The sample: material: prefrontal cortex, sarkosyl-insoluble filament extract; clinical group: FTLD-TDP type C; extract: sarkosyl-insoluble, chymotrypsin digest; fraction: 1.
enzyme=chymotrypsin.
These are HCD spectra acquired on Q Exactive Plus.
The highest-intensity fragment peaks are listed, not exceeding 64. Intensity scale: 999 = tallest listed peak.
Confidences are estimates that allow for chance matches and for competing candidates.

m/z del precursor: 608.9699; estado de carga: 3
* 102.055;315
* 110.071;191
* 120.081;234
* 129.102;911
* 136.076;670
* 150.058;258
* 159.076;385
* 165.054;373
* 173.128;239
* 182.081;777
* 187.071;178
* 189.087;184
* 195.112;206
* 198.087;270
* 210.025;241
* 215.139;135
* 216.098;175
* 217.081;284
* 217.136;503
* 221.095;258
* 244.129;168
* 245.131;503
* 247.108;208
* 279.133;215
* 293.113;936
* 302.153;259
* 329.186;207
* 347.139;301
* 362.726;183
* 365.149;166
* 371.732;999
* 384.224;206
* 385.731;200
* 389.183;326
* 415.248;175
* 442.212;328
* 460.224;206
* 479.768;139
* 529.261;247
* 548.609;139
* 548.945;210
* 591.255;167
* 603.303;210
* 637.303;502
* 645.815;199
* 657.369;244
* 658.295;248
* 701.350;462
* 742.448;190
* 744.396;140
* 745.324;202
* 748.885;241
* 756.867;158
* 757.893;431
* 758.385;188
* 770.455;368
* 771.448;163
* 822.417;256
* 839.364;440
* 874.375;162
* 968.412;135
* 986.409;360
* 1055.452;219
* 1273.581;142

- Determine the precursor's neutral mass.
  Mass (neutral) 1823.888 Da, computed as (m/z − 1.00728) × 3.

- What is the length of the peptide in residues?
  It has 16 residues.

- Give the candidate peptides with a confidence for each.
  GEKRVSISEGDDKIEY (0.99)

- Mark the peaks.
  E immonium at 102.055, Y immonium at 136.076, a_2+ at 159.076, y_1+ at 182.081, b_2+ at 187.071, y_2-H2O+ at 293.113, b_6++ at 329.186, b_7++ at 385.731, prec-NH3+++ at 603.303, b_12++ at 637.303, b_6+ at 657.369, b_13++ at 701.350, b_14-H2O++ at 748.885, b_14++ at 757.893, b_7+ at 770.455, b_15++ at 822.417, y_7+ at 839.364, y_8+ at 968.412, y_9+ at 1055.452, b_12+ at 1273.581

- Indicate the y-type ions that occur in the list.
  y1, y7, y8 and y9.

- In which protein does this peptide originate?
  rRNA 2'-O-methyltransferase fibrillarin (FBL, P22087), residues 119 to 134.